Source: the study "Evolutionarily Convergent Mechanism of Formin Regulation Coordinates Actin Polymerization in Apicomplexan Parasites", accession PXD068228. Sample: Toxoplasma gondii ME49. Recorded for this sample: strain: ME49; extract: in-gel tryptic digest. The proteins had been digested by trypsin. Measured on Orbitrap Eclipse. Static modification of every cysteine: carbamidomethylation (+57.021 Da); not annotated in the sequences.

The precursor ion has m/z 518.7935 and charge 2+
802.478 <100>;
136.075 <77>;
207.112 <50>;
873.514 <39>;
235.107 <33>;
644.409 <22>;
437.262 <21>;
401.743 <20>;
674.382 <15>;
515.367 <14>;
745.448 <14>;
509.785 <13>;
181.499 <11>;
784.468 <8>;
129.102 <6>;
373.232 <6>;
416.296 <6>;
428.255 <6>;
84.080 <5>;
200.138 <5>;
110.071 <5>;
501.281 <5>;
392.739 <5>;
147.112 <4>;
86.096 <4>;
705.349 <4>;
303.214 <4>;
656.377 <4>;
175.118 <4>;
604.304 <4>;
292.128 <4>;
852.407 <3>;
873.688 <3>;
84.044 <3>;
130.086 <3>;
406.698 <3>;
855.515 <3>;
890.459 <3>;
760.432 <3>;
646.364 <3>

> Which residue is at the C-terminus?
Residue: lysine (K).

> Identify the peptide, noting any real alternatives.
YAGTEVIRK (confidence 0.99)

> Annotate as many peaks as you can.
y7 = 802.478, imm(Y) = 136.075, a2 = 207.112, y8 = 873.514, b2 = 235.107, y5 = 644.409, y8^2 = 437.262, y7^2 = 401.743, y4 = 515.367, y6 = 745.448, precursor-H2O^2 = 509.785, y7-H2O = 784.468, y1-H2O = 129.102, y6^2 = 373.232, y3 = 416.296, y8-H2O^2 = 428.255, imm(K-NH3) = 84.080, y7-H2O^2 = 392.739, y1 = 147.112, imm(L/I) = 86.096, y2 = 303.214, b3 = 292.128, imm(E-H2O) = 84.044, y1-NH3 = 130.086

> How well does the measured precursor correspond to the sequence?
Calculated m/z 518.7929 implies an error of +1.1 ppm.

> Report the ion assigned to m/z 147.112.
The signal at m/z 147.112 corresponds to y1, namely the last residue (K), charge 1+.

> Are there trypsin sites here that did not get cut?
After R8; 1 in total.

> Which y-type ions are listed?
y1, y2, y3, y4, y5, y6, y7 and y8.